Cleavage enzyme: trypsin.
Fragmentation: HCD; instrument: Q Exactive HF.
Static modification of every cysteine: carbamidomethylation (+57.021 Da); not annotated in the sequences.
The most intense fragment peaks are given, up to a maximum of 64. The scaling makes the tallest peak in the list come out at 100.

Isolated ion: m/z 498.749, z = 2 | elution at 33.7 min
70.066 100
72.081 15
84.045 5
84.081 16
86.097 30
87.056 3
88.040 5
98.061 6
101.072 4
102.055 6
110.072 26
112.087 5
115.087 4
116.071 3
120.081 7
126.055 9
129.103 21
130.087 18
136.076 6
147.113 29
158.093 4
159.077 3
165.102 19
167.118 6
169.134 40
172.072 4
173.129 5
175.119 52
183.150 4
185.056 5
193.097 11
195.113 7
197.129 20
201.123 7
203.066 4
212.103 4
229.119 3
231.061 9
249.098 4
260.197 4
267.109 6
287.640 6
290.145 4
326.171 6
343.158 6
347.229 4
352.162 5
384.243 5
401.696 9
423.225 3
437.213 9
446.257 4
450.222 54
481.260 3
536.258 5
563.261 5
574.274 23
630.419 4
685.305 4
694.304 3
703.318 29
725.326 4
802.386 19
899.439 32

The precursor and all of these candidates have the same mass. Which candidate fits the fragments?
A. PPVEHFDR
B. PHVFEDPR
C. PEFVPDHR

A fits best. b and y ions with a match: 13 for A, 5 for B and 3 for C.

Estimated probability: 0.99
Fragment assignments: 175.119 [y(1)]; 290.145 [y(2)]; 437.213 [y(3)]; 574.274 [y(4)]; 287.640 [y(4)^2+]; 703.318 [y(5)]; 352.162 [y(5)^2+]; 802.386 [y(6)]; 401.696 [y(6)^2+]; 899.439 [y(7)]; 450.222 [y(7)^2+]; 195.113 [b(2)]; 423.225 [b(4)]; 158.093 [y(1)-NH3]; 685.305 [y(5)-H2O]; 343.158 [y(5)-H2O^2+]; 167.118 [a(2)]; 169.134 [PV-CO internal]; 197.129 [PV internal]; 201.123 [VE-CO internal]; 229.119 [VE internal]; 249.098 [EH-H2O internal]; 267.109 [EH internal]; 326.171 [PVE internal]; 725.326 [PVEHFD internal]; 70.066 [imm P]; 72.081 [imm V]; 84.045 [imm E-H2O]; 88.040 [imm D]; 102.055 [imm E]; 110.072 [imm H]; 112.087 [imm R-NH3]; 120.081 [imm F]